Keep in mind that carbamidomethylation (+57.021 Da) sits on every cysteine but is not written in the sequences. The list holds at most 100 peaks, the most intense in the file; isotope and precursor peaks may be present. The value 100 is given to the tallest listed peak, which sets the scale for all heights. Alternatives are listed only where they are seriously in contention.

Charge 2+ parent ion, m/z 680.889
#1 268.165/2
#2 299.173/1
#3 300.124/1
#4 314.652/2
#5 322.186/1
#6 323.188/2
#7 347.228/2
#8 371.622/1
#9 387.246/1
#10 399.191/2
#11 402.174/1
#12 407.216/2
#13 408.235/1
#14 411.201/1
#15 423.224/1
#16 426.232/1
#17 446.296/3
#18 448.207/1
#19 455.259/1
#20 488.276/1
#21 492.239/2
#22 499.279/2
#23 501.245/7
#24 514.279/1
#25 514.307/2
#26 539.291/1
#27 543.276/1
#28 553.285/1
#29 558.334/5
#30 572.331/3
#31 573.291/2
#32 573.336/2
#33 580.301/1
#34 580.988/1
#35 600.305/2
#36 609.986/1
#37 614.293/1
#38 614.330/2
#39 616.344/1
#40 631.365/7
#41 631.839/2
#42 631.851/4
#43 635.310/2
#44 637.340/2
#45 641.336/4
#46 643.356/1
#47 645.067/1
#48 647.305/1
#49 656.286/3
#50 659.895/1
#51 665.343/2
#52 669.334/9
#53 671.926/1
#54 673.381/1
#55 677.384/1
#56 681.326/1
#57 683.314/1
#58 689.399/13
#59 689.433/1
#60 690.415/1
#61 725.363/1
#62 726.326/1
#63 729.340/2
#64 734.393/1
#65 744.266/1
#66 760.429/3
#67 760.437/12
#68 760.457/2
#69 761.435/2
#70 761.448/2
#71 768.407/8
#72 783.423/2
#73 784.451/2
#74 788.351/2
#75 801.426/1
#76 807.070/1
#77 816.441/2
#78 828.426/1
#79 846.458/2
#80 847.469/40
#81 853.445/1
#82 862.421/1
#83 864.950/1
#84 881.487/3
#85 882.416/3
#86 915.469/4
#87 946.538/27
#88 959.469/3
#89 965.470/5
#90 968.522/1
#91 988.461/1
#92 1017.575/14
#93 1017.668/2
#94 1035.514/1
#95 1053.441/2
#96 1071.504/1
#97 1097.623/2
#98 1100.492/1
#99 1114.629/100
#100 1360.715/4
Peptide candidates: {"VFPAVSAGWVISK": "99%"}
Modified residues: none
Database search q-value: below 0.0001
Measured neutral mass: 1359.763 Da
Order taken from the database: V1-F2, G8-W9, I11-K13
Assignments: y3 347.228, y4 446.296, y6 689.399, y7 760.437, y8 847.469, y9 946.538, y10 1017.575, y11 1114.629, b5 514.307, b9 915.469, PAV internal 268.165, y7 isotope 761.435

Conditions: The sample material stems from Chryseobacterium nematophagum. Sample details: material: culture supernatant (secreted proteins); time: overnight culture; extract: TCA precipitation. The peptides come from proteins digested with trypsin. Instrument | timsTOF HT.